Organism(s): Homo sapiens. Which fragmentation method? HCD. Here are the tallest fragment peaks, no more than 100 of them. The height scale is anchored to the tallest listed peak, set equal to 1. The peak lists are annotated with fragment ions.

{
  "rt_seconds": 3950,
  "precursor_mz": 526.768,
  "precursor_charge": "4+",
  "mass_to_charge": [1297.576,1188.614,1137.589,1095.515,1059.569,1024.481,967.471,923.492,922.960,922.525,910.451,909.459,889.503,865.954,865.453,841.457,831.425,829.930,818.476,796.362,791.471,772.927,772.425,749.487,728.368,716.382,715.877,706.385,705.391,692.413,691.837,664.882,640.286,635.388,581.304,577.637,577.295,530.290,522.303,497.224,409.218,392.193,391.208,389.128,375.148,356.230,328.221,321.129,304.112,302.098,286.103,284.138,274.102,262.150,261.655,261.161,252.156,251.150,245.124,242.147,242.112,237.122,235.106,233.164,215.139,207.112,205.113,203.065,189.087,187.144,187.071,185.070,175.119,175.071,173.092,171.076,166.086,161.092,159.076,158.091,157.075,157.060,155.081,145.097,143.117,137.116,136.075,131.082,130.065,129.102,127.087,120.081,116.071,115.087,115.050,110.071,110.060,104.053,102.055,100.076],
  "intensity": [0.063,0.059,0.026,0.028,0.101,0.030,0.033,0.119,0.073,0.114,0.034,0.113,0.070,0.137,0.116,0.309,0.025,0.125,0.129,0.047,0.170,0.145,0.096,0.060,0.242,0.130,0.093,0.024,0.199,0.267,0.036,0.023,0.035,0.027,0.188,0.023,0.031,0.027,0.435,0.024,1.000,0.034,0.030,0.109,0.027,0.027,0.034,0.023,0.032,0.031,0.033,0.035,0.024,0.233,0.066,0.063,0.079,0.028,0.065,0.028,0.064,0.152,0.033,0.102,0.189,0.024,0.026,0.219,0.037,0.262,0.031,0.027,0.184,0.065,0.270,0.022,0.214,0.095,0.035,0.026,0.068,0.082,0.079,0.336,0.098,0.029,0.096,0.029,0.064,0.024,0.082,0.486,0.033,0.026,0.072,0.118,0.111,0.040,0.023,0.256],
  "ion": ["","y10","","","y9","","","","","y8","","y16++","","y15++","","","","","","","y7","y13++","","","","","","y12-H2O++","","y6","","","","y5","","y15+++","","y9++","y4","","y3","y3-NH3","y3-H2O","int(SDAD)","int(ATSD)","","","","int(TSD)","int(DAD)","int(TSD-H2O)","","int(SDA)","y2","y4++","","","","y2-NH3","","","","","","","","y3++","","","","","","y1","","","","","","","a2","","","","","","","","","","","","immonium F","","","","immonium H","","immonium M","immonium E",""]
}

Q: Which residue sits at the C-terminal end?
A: Arginine (R).

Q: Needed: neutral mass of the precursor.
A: First m/z − 1.00728, then × 4: 2103.043 Da.

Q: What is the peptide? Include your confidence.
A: NATSDADLKEHMVGIIFSR (very strong)

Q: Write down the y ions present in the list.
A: y1, y2, y3, y4, y5, y6, y7, y8, y9, y10, y13, y15 and y16.

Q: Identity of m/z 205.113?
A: Peak at m/z 205.113, assigned y3++: the last 3 residues (FSR), charge 2+.